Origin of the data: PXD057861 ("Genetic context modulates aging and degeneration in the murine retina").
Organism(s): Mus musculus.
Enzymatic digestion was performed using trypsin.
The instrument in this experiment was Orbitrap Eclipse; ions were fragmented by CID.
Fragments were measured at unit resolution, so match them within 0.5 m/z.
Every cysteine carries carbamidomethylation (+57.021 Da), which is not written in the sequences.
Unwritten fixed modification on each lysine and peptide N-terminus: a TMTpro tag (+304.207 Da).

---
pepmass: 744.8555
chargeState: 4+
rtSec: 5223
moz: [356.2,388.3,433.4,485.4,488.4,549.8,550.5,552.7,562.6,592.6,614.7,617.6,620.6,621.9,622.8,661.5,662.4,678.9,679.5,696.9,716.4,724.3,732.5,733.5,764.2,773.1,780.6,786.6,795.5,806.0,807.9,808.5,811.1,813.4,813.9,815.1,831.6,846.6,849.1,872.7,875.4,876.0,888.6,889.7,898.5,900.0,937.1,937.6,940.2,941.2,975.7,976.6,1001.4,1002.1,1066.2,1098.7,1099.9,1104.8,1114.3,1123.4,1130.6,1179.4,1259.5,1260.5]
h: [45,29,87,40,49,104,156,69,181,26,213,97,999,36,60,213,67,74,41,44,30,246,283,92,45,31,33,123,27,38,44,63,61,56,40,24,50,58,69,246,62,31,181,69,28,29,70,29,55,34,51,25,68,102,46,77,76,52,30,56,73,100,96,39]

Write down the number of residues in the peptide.
23 residues long.

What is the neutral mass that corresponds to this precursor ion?
It is 2975.393 Da, since (m/z − 1.00728) × 4 gives that value.

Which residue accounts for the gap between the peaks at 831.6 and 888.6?
Gap: 57.0 | Match: glycine (G) | Residue mass: 57.0

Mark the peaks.
433.4 = y3 +EER; 562.6 = y4 +E; 661.5 = y5 +V; 732.5 = y6 +A; 831.6 = y7 +V; 888.6 = y8 +G; 1098.7 = y10 +PI; 614.7 = y11 2+ +E; 872.7 = y15 2+; 937.1 = y16 2+ +E; 1066.2 = y18 2+ +EE; 1179.4 = y20 2+ +PE; 620.6 = b3 +TTI; 846.6 = b5 +PE; 975.7 = b6 +E; 1104.8 = b7 +E; 617.6 = b8 2+ +E; 811.1 = b11 2+ +EEE; 940.2 = b13 2+ +EE; 1123.4 = b17 2+; 592.6 = a3; 662.4 = y5 M+1; 733.5 = y6 M+1; 889.7 = y8 M+1; 976.6 = b6 M+1

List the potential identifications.
TTIPEEEEEEEEEPIGVAVEEER
Match confidence: secure
Could also be: nothing close

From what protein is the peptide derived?
Lamin-B1 (Lmnb1, P14733), residues 549 to 571.

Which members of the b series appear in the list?
b3, b5, b6, b7, b8, b11, b13 and b17.